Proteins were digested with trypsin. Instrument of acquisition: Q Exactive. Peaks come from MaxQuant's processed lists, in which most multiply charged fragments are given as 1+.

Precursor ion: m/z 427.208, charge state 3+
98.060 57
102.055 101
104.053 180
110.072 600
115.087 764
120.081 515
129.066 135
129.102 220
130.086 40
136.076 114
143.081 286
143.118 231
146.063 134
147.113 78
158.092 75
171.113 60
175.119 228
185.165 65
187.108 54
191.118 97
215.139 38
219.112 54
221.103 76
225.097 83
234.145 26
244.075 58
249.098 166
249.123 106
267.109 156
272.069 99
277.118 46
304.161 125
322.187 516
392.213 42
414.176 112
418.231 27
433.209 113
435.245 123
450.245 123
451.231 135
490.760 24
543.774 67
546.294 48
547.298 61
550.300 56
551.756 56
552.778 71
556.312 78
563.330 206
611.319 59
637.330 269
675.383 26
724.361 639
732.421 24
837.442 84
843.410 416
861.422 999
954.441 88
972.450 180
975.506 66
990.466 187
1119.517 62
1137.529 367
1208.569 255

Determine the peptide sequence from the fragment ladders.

The uncharged mass of the precursor at m/z 427.208 (3+) is 1278.602 Da.

y ions, from the C-terminus, starting at water plus a proton (19.018):
y1 175.119: +156.101 = R
y2 322.187: +147.068 = F
y3 451.231: +129.044 = E
y4 550.300: +99.069 = V
y5 637.330: +87.030 = S
y6 724.361: +87.031 = S
y7 861.422: +137.061 = H
y8 990.466: +129.044 = E
y9 1137.529: +147.063 = F
y10 1208.569: +71.040 = A
Remaining mass between the last y ion and MH+: 71.04 = A

The match is the peptide AAFEHSSVEFR. Its calculated mass is 1278.599 Da.

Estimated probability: 99%
Fragment annotation: 102.055 is imm. E, 110.072 is imm. H, 115.087 is a2, 120.081 is imm. F, 143.081 is b2, 158.092 is y1-NH3, 175.119 is y1, 187.108 is int SV, 191.118 is int AF-CO, 219.112 is int AF, 225.097 is int HS, 249.098 is int EH-H2O, 249.123 is int FE-CO, 267.109 is int EH, 277.118 is int FE, 322.187 is y2, 414.176 is int FEH, 451.231 is y3, 550.300 is y4, 637.330 is y5, 724.361 is y6, 843.410 is y7-H2O, 861.422 is y7, 972.450 is y8-H2O, 990.466 is y8, 1119.517 is y9-H2O, 1137.529 is y9, 1208.569 is y10